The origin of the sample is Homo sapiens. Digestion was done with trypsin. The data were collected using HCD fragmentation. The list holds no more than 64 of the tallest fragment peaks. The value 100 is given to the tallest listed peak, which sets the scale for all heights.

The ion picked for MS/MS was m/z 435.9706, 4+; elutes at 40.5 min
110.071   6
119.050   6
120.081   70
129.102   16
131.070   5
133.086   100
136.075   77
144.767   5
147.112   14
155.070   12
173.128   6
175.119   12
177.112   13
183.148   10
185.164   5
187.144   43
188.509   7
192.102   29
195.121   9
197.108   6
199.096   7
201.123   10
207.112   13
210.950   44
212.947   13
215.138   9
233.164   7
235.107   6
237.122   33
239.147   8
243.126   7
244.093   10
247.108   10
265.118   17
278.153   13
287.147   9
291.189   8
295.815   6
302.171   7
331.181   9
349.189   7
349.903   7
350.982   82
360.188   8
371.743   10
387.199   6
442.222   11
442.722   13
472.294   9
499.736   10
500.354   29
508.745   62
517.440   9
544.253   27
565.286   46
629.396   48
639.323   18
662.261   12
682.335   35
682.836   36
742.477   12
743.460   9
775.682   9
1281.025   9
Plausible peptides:
  YTLSFLDQTKHEMK (very high)
Mods: none
Elemental formula: C78H121N19O24S
Calculated monoisotopic mass: 1739.8553 Da
Error: -1.1 ppm
Bonds covered: 8 of 13
Observed mass: 1739.853 Da
Stretches of unproven order: Y1-T2, S4-F5, D7-Q8, T9-K10, H11-E12
Peak labels:
147.11,y1
278.15,y2
544.25,y4
387.20,y6 2+
508.75,y8 2+
565.29,y9 2+
682.34,y11 2+
265.12,b2
129.10,y1-H2O
442.22,y7-H2O 2+
442.72,y7-NH3 2+
499.74,y8-H2O 2+
247.11,b2-H2O
360.19,b3-H2O
237.12,a2
302.17,int(TLS)
110.07,H immonium
120.08,F immonium
136.08,Y immonium
682.84,y11 2+ isotope